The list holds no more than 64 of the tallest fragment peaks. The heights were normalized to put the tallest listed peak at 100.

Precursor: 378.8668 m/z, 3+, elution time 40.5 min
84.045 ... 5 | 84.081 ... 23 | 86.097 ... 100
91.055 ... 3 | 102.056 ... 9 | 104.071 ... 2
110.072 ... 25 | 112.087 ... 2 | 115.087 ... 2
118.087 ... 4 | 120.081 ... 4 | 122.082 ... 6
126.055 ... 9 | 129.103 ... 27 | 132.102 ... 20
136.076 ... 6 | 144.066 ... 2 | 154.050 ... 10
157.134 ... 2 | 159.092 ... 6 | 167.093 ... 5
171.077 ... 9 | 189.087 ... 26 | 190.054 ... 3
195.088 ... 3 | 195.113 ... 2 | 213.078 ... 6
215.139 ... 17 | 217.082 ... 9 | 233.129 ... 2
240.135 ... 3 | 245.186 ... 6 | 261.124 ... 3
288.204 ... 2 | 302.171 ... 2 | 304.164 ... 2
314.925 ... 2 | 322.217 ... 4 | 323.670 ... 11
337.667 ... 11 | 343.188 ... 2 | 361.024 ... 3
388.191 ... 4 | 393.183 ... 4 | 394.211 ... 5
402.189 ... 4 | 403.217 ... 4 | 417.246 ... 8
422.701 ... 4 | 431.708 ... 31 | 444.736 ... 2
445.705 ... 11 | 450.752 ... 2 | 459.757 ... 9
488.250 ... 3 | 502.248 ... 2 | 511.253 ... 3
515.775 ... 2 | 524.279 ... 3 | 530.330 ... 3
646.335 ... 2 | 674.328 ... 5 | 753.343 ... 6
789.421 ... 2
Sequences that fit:
  SEWRHGHLL	very high
Mods: none; Formula: C51H75N17O13; Mass error: +4.9 ppm; Share of listed intensity explained: 49%; Bond coverage: 5 of 8; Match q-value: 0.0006; Protein: Protein FAM124A (FAM124A, Q86V42); Organism: Homo sapiens; Neutral mass: 1133.579 Da
Peak labels: 84.045 (imm E-H2O), 86.097 (imm L/I), 102.056 (imm E), 110.072 (imm H), 112.087 (imm R-NH3), 132.102 (y1), 159.092 (imm W), 167.093 (int HG-CO), 189.087 (a2), 195.088 (int HG), 217.082 (b2), 245.186 (y2), 343.188 (int WR), 445.705 (b7++), 459.757 (y7++), 488.250 (int RHGH), 502.248 (b8++), 524.279 (y8++), 753.343 (b6)

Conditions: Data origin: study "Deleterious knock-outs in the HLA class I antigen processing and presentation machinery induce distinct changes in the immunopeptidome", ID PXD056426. The sample was prepared from Homo sapiens. Recorded for this sample: strain: HAP1; material: cultured cells; extract: HLA class I immunopeptides (W6/32 immunoprecipitation). The spectra come from peptides that were not subjected to protease digestion. Recorded with HCD fragmentation (instrument: Q Exactive HF).